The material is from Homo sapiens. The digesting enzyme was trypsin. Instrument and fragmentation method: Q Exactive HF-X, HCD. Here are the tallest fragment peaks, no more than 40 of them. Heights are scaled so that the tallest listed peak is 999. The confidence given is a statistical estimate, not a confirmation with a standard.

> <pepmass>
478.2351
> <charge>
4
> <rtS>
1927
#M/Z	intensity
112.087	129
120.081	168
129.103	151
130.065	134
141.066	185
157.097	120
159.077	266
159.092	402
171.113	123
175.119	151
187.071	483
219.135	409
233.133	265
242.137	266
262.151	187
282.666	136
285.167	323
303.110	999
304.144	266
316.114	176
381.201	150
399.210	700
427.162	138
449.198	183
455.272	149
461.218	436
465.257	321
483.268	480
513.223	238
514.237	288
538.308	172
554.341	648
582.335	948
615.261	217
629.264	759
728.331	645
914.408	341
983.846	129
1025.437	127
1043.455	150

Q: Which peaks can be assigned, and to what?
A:
- 175.119: y1
- 262.151: y2
- 399.210: y3
- 514.237: y4
- 629.264: y5
- 728.331: y6
- 914.408: y7
- 1043.455: y8
- 615.261: y10 2+
- 285.167: b2
- 483.268: b4
- 242.137: b4 2+
- 582.335: b5
- 381.201: y3-H2O
- 449.198: y7-NH3 2+
- 1025.437: y8-H2O
- 513.223: y8-H2O 2+
- 465.257: b4-H2O
- 233.133: b4-H2O 2+
- 282.666: b5-H2O 2+
- 455.272: a4
- 554.341: a5
- 129.103: internal VG-CO
- 157.097: internal VG
- 159.077: internal GE-CO
- 187.071: internal GE
- 316.114: internal GEE
- 112.087: immonium R-NH3
- 159.092: immonium W

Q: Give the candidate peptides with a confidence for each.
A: RQPTVVGEEWVDDHSR
Assignment confidence: 0.99